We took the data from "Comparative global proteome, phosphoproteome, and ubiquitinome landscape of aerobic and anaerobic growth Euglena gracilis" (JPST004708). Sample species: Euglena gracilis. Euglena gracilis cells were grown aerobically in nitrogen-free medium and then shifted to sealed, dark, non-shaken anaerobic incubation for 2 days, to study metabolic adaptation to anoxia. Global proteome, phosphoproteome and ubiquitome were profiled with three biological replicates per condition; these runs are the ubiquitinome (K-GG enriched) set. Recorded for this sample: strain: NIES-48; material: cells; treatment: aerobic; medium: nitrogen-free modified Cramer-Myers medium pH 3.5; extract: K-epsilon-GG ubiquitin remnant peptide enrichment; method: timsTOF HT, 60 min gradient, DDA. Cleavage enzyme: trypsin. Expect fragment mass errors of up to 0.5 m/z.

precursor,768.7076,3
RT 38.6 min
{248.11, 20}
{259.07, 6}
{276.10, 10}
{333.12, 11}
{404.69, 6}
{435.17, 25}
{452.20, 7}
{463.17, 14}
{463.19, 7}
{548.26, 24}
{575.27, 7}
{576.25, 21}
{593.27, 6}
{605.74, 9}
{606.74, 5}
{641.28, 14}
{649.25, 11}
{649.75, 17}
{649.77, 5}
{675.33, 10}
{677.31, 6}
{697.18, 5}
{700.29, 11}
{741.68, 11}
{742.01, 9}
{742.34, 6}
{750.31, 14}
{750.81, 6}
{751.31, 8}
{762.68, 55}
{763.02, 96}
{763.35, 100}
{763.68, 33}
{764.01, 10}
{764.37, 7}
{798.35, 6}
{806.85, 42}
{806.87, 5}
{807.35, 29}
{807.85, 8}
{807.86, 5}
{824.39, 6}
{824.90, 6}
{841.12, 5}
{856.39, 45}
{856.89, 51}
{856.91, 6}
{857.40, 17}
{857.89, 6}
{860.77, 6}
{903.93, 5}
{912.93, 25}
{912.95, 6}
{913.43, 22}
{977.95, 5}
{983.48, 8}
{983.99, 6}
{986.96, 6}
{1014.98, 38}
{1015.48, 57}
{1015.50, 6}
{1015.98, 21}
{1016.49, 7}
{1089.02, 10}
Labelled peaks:
763.02: p-H2O^3
1015.48: y18^2
856.89: y15^2
806.85: y14^2
912.93: y16^2
548.26: b10^2
576.25: b5-NH3
248.11: a2
649.75: y11^2
463.17: b4-NH3
750.31: y13^2
641.28: y5
700.29: y12^2
333.12: b3
675.33: b6-NH3
1089.02: y19^2
276.10: b2
605.74: y10^2
575.27: b5-H2O
259.07: b2-NH3
593.27: b5
Leading candidate: QFGFIVLTTSHGIM(ox)DHEEAR [99%]
PTMs: oxidation on M14
Chemical formula: C101H154N28O32S
Error: +0.2 ppm
Share of listed intensity explained: 44%
Bonds covered: 11 of 19
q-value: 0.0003
Neutral mass: 2303.101 Da
Order not fixed by the main ion series: H11-D15, H16-R20